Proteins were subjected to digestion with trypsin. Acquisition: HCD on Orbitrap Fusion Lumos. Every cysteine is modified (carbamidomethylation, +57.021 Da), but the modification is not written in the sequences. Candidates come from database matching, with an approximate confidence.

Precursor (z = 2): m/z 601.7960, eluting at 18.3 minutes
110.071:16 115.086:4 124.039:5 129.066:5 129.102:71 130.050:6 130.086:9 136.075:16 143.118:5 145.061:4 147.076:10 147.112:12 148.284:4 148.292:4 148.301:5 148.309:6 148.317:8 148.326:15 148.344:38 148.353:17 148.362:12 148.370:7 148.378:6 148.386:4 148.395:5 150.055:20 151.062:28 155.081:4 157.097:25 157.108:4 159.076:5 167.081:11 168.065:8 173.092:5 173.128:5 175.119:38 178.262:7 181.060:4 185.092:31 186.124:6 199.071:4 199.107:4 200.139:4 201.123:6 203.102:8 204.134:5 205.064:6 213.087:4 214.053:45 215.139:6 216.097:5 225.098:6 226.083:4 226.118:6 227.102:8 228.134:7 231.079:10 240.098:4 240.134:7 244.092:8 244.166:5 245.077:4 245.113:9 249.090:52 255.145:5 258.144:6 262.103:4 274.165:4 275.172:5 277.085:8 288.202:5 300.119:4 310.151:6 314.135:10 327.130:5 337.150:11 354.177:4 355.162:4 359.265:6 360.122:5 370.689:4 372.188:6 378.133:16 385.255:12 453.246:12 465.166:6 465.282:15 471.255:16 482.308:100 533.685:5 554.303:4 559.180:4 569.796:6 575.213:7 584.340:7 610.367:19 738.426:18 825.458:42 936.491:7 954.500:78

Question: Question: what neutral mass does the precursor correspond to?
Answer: 1201.577 Da, from (m/z − 1.00728) × 2.

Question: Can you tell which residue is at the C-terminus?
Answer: It is arginine (R).

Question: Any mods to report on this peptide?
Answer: Yes, record oxidation on M2.

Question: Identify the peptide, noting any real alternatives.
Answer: TM[+15.9949]ESQQPPIR
Confidence: confident, 99%
Runners-up: none

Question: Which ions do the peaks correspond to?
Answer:
y1	175.12
y2	288.20
y3	385.26
y4	482.31
y5	610.37
y6	738.43
y7	825.46
y8	954.50
b2	249.09
b3	378.13
b4	465.17
y1-H2O	157.11
y4-NH3	465.28
y8-H2O	936.49
b2-CH4SO	185.09
b2-H2O	231.08
b3-CH4SO	314.14
b3-H2O	360.12
b5-H2O	575.21
prec-CH4SO^2+	569.80
int. QQP	354.18

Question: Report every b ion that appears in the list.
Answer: b2, b3 and b4.

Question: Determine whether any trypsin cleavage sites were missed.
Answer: No site was missed.